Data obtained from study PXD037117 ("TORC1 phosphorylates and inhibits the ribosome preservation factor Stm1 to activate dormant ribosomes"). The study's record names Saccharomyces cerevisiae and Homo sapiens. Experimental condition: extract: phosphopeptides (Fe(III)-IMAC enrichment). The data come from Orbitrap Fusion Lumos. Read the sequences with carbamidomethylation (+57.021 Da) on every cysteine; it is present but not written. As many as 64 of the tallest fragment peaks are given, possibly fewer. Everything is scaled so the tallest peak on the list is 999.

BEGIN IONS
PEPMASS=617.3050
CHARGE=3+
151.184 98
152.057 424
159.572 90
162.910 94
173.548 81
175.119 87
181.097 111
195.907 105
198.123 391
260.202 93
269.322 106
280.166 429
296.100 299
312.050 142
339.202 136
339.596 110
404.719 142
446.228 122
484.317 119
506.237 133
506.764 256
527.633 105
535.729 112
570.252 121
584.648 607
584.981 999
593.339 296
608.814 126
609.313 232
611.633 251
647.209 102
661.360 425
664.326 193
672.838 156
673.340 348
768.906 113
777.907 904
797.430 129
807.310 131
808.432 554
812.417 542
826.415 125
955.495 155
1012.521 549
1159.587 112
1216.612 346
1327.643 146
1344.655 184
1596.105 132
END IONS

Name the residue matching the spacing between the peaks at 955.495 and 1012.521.
They sit 57.026 apart, and that matches glycine (G) (residue mass 57.021).

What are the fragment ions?
661.360 [y6], 808.432 [y7], 404.719 [y7^2], 955.495 [y8], 1012.521 [y9], 506.764 [y9^2], 1159.587 [y10], 1216.612 [y11], 608.814 [y11^2], 672.838 [y12^2], 777.907 [y14^2], 296.100 [b2], 506.237 [b4], 1327.643 [y12-NH3], 664.326 [y12-NH3^2], 768.906 [y14-H2O^2], 812.417 [y15-H3PO4^2], 198.123 [b2-H3PO4], 593.339 [b6-H3PO4], 797.430 [b8-H3PO4], 584.648 [precursor-H3PO4^3], 611.633 [precursor-NH3^3], 339.202 [internal PLQ], 584.981 [precursor-H3PO4^3+i]

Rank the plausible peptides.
{"KS[+79.9663]PLQGFGFFSRPSSK": 0.99}